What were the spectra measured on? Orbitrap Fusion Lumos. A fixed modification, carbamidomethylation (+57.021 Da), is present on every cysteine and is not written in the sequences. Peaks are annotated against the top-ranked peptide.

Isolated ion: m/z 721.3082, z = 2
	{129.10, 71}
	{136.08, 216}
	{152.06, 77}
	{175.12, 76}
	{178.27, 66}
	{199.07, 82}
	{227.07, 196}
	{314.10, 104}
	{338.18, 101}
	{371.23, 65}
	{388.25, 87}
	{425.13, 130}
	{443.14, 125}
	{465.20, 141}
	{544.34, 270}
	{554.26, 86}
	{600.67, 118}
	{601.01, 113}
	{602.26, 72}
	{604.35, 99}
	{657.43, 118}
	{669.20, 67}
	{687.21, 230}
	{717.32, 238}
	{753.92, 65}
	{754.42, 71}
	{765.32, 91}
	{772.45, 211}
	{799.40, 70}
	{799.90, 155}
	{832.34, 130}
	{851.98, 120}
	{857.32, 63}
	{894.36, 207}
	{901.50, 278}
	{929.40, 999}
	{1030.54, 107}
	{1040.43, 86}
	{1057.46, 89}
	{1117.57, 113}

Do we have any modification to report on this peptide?
Yes. Mods: acetylation on the N-terminus and phosphorylation on S1.

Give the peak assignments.
901.50 -> y8 | 544.34 -> y5 | 687.21 -> b6-H3PO4 | 772.45 -> y7 | 227.07 -> b2-H3PO4 | 443.14 -> b4-H3PO4 | 657.43 -> y6 | 1117.57 -> y10 | 1030.54 -> y9 | 314.10 -> b3-H3PO4 | 388.25 -> y3 | 129.10 -> y1-H2O | 371.23 -> y3-NH3 | 857.32 -> b8-H3PO4

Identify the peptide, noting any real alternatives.
[Acetyl]-S[Phospho]DSEEDLGVQLK
Match confidence: very likely

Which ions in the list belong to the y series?
y3, y5, y6, y7, y8, y9 and y10.